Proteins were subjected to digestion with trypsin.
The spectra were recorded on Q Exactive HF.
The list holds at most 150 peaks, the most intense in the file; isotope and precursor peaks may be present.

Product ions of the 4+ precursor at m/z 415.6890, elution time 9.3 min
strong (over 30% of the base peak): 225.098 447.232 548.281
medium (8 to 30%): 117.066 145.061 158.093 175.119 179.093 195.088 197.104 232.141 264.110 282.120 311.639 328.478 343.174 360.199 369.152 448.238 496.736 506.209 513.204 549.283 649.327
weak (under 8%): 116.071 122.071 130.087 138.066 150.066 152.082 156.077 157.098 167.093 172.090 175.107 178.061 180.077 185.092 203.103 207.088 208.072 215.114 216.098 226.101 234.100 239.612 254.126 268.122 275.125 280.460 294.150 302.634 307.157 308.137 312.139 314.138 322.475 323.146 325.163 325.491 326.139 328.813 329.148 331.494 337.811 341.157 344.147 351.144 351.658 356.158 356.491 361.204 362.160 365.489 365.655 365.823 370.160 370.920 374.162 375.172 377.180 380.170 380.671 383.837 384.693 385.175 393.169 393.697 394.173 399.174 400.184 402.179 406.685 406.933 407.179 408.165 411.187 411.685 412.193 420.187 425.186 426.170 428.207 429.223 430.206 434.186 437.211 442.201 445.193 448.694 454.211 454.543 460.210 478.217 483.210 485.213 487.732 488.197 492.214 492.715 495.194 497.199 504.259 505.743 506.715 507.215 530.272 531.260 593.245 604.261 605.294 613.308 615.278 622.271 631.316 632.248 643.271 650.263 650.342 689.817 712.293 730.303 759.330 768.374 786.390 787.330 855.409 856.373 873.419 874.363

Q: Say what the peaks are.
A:
mz,ion
175.119,y1 +R
232.141,y2 +G
360.199,y3 +Q
447.232,y4 +S
548.281,y5 +T
649.327,y6 +T
325.163,y6(2+)
786.390,y7 +H
393.697,y7(2+)
873.419,y8 +S
437.211,y8(2+)
505.743,y9(2+) +H
689.817,y13(2+)
460.210,y13(3+)
145.061,b2 +SG
282.120,b3 +H
369.152,b4 +S
426.170,b5 +G
513.204,b6 +S
650.263,b7 +H
787.330,b8 +H
874.363,b9 +S
506.209,b10(2+) +H
337.811,b10(3+)
434.186,b13(3+) +TTS
158.093,y1-17
215.114,y2-17
343.174,y3-17
172.090,y3-17(2+)
429.223,y4-18
430.206,y4-17
530.272,y5-18
631.316,y6-18
768.374,y7-18
384.693,y7-18(2+)
855.409,y8-18
428.207,y8-18(2+)
496.736,y9-18(2+)
264.110,b3-18
351.144,b4-18
408.165,b5-18
495.194,b6-18
632.248,b7-18
117.066,a2
254.126,a3
341.157,a4
485.213,a6
622.271,a7
759.330,a8
411.187,parent-18(4+)
167.093,int GH-28
175.107,int TT-28
185.092,int TT-18
195.088,int GH
197.104,int HS-28
203.103,int TT
207.088,int HS-18
216.098,int SQ
225.098,int HS
275.125,int HH
344.147,int SHH-18
362.160,int SHH
226.101,int HS M+1
361.204,y3 M+1
370.160,b4 M+1
448.238,y4 M+1
506.715,b10(2+) M+1
507.215,b10(2+) M+2
549.283,y5 M+1

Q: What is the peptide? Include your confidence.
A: SGHSGSHHSHTTSQGR
Confidence: near certain

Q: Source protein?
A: Filaggrin (FLG, P20930), residues 539 to 554.

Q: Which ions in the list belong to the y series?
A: y1, y2, y3, y4, y5, y6, y7, y8, y9 and y13.

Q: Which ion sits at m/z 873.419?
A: Peak at m/z 873.419, assigned y8: the last 8 residues (SHTTSQGR), charge 1+.